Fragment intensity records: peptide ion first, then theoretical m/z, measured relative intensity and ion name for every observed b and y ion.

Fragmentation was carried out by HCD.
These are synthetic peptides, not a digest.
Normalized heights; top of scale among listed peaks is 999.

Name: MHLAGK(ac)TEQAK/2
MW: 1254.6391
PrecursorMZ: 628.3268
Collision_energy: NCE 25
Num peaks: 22
147.113 50 y1
218.150 60 y2
269.107 999 b2
346.208 40 y3
382.191 549 b3
453.228 190 b4
475.251 40 y4
494.277 20 y9^2+
510.249 30 b5
555.274 20 b10^2+
562.807 470 y10^2+
576.299 80 y5
680.355 70 b6
746.404 50 y6
781.403 30 b7
803.426 370 y7
874.463 719 y8
910.445 40 b8
987.547 959 y9
1038.504 50 b9
1109.541 70 b10
1124.606 40 y10

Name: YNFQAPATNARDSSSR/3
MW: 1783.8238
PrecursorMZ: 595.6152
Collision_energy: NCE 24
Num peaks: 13
278.114 380 b2
425.182 120 b3
436.215 20 y4
497.239 20 y9^2+
532.758 20 y10^2+
553.241 50 b4
581.284 999 y11^2+
616.803 869 y12^2+
617.802 100 b11^2+
624.278 80 b5
680.832 579 y13^2+
754.366 869 y14^2+
811.388 110 y15^2+

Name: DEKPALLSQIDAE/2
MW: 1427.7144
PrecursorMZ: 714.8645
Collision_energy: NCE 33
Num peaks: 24
148.060 999 y1
219.098 809 y2
245.077 130 b2
327.676 20 b6^2+
334.124 180 y3
373.172 90 b3
384.219 130 b7^2+
427.735 90 b8^2+
447.209 110 y4
470.225 30 b4
491.764 40 b9^2+
541.262 110 b5
548.306 20 b10^2+
575.267 20 y5
654.346 450 b6
767.430 400 b7
775.383 10 y7
854.462 110 b8
982.520 280 b9
1056.557 30 y10
1095.604 70 b10
1184.652 20 y11
1210.631 130 b11
1281.668 20 b12

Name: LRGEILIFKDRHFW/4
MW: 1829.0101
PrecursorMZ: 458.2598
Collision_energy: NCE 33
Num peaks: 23
205.097 140 y1
228.632 60 b4^2+
270.192 50 b2
285.174 20 b5^2+
327.214 30 b3
352.166 140 y2
383.538 20 y8^3+
421.233 20 y9^3+
444.727 170 y6^2+
456.257 999 b4
489.224 20 y3
518.262 589 y7^2+
569.341 699 b5
572.983 10 y13^3+
574.804 440 y8^2+
631.346 150 y9^2+
645.326 60 y4
671.404 10 b11^2+
682.425 200 b6
760.353 120 y5
795.509 20 b7
888.448 130 y6
1035.516 100 y7

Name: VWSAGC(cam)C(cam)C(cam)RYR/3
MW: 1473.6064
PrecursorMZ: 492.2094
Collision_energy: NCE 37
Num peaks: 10
175.119 200 y1
286.155 70 b2
338.182 90 y2
407.676 30 y5^2+
487.691 40 y6^2+
494.283 10 y3
516.202 110 y7^2+
551.721 160 y8^2+
595.237 999 y9^2+
688.276 270 y10^2+

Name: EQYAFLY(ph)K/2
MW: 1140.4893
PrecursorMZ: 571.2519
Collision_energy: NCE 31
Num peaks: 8
147.113 150 y1
258.108 260 b2
390.142 669 y2
421.172 20 b3
503.227 679 y3
650.295 999 y4
721.332 759 y5
884.395 769 y6

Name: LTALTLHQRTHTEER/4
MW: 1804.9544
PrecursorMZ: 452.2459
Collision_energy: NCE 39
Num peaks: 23
175.119 529 y1
215.139 210 b2
286.176 130 b3
304.162 579 y2
386.683 10 y6^2+
398.531 330 y9^3+
433.204 70 y3
436.225 50 y10^3+
464.733 80 y7^2+
469.908 90 y11^3+
501.607 20 b13^3+
507.602 60 y12^3+
528.763 400 y8^2+
531.281 40 y13^3+
534.252 150 y4
597.292 809 y9^2+
653.834 519 y10^2+
671.311 110 y5
704.358 999 y11^2+
751.907 60 b13^2+
760.900 470 y12^2+
772.358 150 y6
796.419 90 y13^2+

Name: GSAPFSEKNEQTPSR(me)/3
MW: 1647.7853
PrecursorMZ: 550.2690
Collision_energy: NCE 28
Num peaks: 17
145.061 29 b2
187.113 29 y3^2+
189.135 15 y1
216.098 15 b3
373.219 220 y3
474.267 176 y4
487.257 73 y8^2+
551.778 59 y9^2+
595.294 514 y10^2+
602.326 88 y5
668.828 500 y11^2+
717.355 999 y12^2+
731.368 59 y6
752.873 88 y13^2+
845.411 103 y7
973.506 29 y8
1189.581 29 y10

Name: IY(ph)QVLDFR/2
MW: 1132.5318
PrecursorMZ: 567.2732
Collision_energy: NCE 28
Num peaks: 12
175.119 60 y1
322.187 999 y2
357.121 539 b2
437.214 270 y3
485.180 509 b3
550.298 400 y4
584.248 230 b4
649.367 400 y5
697.332 40 b5
777.425 629 y6
812.359 50 b6
1020.455 639 y7

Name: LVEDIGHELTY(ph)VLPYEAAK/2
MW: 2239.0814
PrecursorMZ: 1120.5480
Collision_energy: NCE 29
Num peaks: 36
147.113 50 y1
213.160 40 b2
218.150 100 y2
289.187 190 y3
342.202 20 b3
418.230 120 y4
457.229 120 b4
570.313 30 b5
581.293 50 y5
627.335 30 b6
675.802 40 b11^2+
678.346 999 y6
725.337 50 b12^2+
764.394 150 b7
781.879 20 b13^2+
791.430 210 y7
807.384 110 y13^2+
835.895 130 y14^2+
890.498 60 y8
892.437 150 y15^2+
893.436 260 b8
949.950 100 y16^2+
976.458 10 b16^2+
1006.520 130 b9
1014.472 110 y17^2+
1064.006 20 y18^2+
1107.568 60 b10
1133.528 60 y9
1234.576 110 y10
1347.660 120 y11
1350.598 70 b11
1449.666 170 b12
1476.702 50 y12
1562.750 350 b13
1613.761 20 y13
1670.783 40 y14